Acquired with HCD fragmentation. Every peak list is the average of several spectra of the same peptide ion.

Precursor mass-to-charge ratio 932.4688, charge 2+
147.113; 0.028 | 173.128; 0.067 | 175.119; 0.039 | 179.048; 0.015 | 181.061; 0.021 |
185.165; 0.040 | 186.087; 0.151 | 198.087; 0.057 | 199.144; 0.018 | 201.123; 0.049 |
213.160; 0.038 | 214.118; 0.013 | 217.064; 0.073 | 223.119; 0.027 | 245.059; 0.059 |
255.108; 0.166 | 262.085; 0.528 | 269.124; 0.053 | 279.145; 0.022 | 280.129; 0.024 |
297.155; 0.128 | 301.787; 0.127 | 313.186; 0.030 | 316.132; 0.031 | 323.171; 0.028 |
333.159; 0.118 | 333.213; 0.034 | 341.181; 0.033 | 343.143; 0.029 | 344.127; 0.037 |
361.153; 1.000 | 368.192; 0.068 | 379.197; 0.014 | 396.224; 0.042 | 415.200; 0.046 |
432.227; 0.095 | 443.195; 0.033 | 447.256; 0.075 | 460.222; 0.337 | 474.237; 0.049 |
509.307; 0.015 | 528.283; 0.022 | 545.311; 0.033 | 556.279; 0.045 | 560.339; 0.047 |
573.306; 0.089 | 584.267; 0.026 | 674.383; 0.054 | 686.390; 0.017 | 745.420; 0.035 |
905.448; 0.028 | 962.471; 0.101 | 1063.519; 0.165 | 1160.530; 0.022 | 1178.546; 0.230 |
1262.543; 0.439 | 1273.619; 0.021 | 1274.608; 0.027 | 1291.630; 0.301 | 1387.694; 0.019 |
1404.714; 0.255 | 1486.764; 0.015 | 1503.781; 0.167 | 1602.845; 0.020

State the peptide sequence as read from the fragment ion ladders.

Precursor m/z 932.4688 at 2+ works out to 1862.923 Da neutral mass.

y-ion series, C-terminus onward, starting at 19.018 (water plus a proton):
y1 147.113: +128.095 = K
y3 333.213: +186.100 = perhaps S + V (order unknown)
y4 447.256: +114.043 = N
y5 560.339: +113.083 = L/I
y6 674.383: +114.044 = N
y7 745.420: +71.037 = A
y? 905.448: +160.028 = perhaps C + G (order unknown)
y? 962.471: +57.023 = G
y? 1063.519: +101.048 = T
y? 1178.546: +115.027 = D
y? 1291.630: +113.084 = L/I
y? 1404.714: +113.084 = L/I
y? 1503.781: +99.067 = V
y? 1602.845: +99.064 = V
Intact peptide (MH+) less the final y ion: 261.09 = perhaps M(+15.99) + N (order unknown)

The b series is read from the N-terminus and starts from a proton (1.007):
b2 262.085: +261.078 = perhaps M(+15.99) + N (order unknown)
b3 361.153: +99.068 = V
b4 460.222: +99.069 = V
b5 573.306: +113.084 = L/I
b6 686.390: +113.084 = L/I

So far the sequence reads [261.078]VVLLDTG[160.028]ANLN[186.100]K, with masses in place of the unread parts. Any L could be I.

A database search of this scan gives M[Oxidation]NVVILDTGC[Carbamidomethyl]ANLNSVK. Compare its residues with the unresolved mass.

261.078: M[Oxidation]N, 261.078 by calculation
160.028: C[Carbamidomethyl], 160.031 by calculation
186.100: SV, 186.100 by calculation
Whole peptide: calculated 1862.923 Da, measured 1862.923.

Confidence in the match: firm
Fragment annotation: 147.113: y1, 333.213: y3, 447.256: y4, 560.339: y5, 674.383: y6, 745.420: y7, 905.448: y8, 962.471: y9, 1063.519: y10, 1178.546: y11, 1291.630: y12, 1404.714: y13, 1503.781: y14, 1602.845: y15, 262.085: b2, 361.153: b3, 460.222: b4, 573.306: b5, 686.390: b6, 1160.530: y11-H2O, 1273.619: y12-H2O, 1274.608: y12-NH3, 1387.694: y13-NH3, 1486.764: y14-NH3, 198.087: b2-CH4SO, 245.059: b2-NH3, 297.155: b3-CH4SO, 343.143: b3-H2O, 344.127: b3-NH3, 396.224: b4-CH4SO, 443.195: b4-NH3, 509.307: b5-CH4SO, 556.279: b5-NH3, 333.159: a3, 432.227: a4, 545.311: a5, 185.165: internal VI-CO, 186.087: internal AN, 199.144: internal VV, 213.160: internal VI, 214.118: internal NV, 313.186: internal NVV